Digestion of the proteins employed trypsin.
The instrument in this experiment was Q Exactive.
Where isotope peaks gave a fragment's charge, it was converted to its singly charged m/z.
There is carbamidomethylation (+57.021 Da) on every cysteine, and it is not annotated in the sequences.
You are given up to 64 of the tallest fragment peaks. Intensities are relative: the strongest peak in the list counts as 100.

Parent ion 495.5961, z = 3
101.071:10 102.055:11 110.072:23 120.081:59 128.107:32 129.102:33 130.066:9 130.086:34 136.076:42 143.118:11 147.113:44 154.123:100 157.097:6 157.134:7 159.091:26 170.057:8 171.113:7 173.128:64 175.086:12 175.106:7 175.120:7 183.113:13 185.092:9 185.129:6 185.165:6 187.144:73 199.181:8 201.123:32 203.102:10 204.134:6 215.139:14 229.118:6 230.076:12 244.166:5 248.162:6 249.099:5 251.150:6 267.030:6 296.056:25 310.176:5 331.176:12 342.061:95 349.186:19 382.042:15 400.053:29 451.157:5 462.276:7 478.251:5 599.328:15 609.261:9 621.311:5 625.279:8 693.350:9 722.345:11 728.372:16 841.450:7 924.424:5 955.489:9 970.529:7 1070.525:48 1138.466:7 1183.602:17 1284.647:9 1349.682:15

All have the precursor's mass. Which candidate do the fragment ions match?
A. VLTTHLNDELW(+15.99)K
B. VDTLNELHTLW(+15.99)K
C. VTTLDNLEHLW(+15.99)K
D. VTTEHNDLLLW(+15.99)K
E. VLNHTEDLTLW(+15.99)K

Option: C; peptide: VTTLDNLEHLW(+15.99)K.

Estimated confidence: fairly high, 90%
Peak annotations: E immonium at 102.055, H immonium at 110.072, y1-H2O+ at 129.102, y1-NH3+ at 130.086, y1+ at 147.113, W immonium at 159.091, a2+ at 173.128, b2-H2O+ at 183.113, b2+ at 201.123, y2-H2O+ at 331.176, y2+ at 349.186, y3+ at 462.276, y7++ at 478.251, y4+ at 599.328, y11++ at 693.350, y5+ at 728.372, y6+ at 841.450, y7+ at 955.489, y8+ at 1070.525, y9+ at 1183.602, y10+ at 1284.647